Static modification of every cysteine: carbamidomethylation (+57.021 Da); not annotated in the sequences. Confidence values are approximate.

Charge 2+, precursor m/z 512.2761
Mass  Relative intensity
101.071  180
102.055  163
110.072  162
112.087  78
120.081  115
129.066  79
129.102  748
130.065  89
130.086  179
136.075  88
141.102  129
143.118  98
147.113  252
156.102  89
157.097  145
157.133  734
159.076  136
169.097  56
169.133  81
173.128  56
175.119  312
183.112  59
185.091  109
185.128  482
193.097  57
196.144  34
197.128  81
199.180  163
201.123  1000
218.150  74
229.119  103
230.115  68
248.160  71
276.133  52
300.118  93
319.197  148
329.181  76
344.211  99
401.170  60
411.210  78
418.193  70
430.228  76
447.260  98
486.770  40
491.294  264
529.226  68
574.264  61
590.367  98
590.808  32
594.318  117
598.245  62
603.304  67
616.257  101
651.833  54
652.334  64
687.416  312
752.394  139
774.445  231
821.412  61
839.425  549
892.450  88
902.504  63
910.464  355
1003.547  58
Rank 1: IASGTFQATK, 0.99
Modified residues: none
Formula: C45H74N12O15
Monoisotopic mass: 1022.5397 Da
Precursor error: -2.0 ppm
Backbone bonds with an ion: 9 of 9
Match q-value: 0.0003
Protein: PH and SEC7 domain-containing protein 3 (Psd3, Q2PFD7)
Precursor neutral mass: 1022.538 Da
Order not fixed by the main ion series: none
Annotation: imm(Q) = 101.071; imm(F) = 120.081; y1-H2O = 129.102; y1-NH3 = 130.086; y1 = 147.113; a2 = 157.133; b2 = 185.128; y2 = 248.160; y3 = 319.197; b4 = 329.181; y8-H2O(2+) = 411.210; b5 = 430.228; y4 = 447.260; y5 = 594.318; y7 = 752.394; y8-H2O = 821.412; y8 = 839.425; y9-H2O = 892.450; y9 = 910.464

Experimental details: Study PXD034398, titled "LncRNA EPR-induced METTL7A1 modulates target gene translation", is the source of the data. Organism(s): Mus musculus. Proteolysis: trypsin. These spectra were measured on Q Exactive.